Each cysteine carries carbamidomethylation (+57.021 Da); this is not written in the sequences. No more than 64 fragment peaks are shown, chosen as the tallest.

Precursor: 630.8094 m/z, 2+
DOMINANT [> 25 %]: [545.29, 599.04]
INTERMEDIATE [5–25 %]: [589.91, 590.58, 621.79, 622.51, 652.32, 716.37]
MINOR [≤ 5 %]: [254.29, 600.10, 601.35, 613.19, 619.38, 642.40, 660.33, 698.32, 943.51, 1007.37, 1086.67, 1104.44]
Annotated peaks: 545.29 = y6; 660.33 = y7; 1007.37 = y10; 254.29 = b2; 601.35 = b5; 716.37 = b6; 698.32 = b6-H2O; 621.79 = prec-H2O++
Peptide call: RPTVM[Oxidation]N[Deamidated]GGGAQR (confidence 0.85)
PTMs: oxidation on M5 and deamidation on N6 | Molecular formula: C49H85N19O18S | Theoretical neutral mass: 1259.6041 Da | Share of listed intensity explained: 36% | Cleavages seen: 3 of 11 | Neutral mass: 1259.604 Da | Order not fixed by the main ion series: R1-P2, T3-M5, G7-R12

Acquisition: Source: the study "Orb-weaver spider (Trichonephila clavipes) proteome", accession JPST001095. Derived from Trichonephila clavipes. Sample details: material: dragline silk. enzyme=trypsin. Which instrument? LTQ Orbitrap. The fragment scans are low resolution (about ±0.5 m/z).